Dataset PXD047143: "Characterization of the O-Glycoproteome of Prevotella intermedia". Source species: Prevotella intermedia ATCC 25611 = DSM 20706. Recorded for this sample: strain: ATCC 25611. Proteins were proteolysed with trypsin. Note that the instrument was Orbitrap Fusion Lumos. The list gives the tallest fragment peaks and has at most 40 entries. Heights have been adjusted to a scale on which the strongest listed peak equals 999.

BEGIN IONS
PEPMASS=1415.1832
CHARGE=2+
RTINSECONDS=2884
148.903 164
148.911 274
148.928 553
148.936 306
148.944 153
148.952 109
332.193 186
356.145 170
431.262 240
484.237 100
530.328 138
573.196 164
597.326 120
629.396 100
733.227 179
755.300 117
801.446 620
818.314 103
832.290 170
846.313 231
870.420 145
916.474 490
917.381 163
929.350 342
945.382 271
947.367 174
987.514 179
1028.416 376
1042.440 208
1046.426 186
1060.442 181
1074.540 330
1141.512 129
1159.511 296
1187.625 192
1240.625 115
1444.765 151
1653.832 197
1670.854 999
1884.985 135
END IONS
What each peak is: 332.193 (y3+ +NAK); 431.262 (y4+ +V); 530.328 (y5+ +V); 629.396 (y6+ +V); 801.446 (y8+ +GD); 916.474 (y9+ +N(+0.98)); 987.514 (y10+ +A); 1074.540 (y11+ +S); 1187.625 (y12+ +I); 1444.765 (y15+ +GTV); 1670.854 (y17+ +PE); 1884.985 (y19+ +TI); 832.290 (b7+); 945.382 (b8+ +I); 1046.426 (b9+ +T); 1159.511 (b10+ +I); 1653.832 (y17-NH3+); 1028.416 (b9-H2O+); 1141.512 (b10-H2O+); 917.381 (a8+); 356.145 (int(PEE)); 484.237 (int(PEGTV)); 573.196 (int(PEEGC(+57.02))); 597.326 (int(PEGTVI)); 733.227 (int(PEEGC(+57.02)C(+57.02)))
Candidates:
  VPEEGC(+57.02)C(+57.02)ITIPEGTVISAN(+0.98)GDVVVNAK (confidence 99%)
PTMs: carbamidomethylation on C6, carbamidomethylation on C7 and deamidation on N19
Molecular formula: C119H197N31O44S2
Monoisotopic mass: 2828.3572 Da
Error: -1.9 ppm
Matched intensity: 66%
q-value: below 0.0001